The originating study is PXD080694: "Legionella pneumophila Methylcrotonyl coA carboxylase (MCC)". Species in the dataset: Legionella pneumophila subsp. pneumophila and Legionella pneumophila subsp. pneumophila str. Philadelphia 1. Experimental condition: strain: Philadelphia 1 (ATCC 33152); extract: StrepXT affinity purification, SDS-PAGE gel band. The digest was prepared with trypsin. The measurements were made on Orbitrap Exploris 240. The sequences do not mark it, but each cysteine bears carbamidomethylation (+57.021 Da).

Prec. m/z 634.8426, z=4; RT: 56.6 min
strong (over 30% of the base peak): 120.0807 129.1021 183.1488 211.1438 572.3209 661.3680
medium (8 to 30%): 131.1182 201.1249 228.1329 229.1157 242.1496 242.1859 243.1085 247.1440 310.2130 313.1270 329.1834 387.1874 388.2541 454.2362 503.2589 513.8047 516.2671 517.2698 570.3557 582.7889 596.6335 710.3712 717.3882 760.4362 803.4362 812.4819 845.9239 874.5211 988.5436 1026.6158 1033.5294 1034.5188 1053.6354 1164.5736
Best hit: LQVEHPVTEMITGLDLVAW[Oxidation]QIK
Conf.: low
Interpreted peaks:
- 129.1021: y1-H2O
- 242.1496: b2
- 242.1859: y2-H2O
- 387.1874: internal-TGLD
- 388.2541: y3
- 517.2698: b9^2
- 572.3209: y4-H2O
- 582.7889: b10^2
- 661.3680: y5
- 760.4362: y6
- 803.4362: b7
- 988.5436: y8
- 1033.5294: b9
- 1164.5736: b10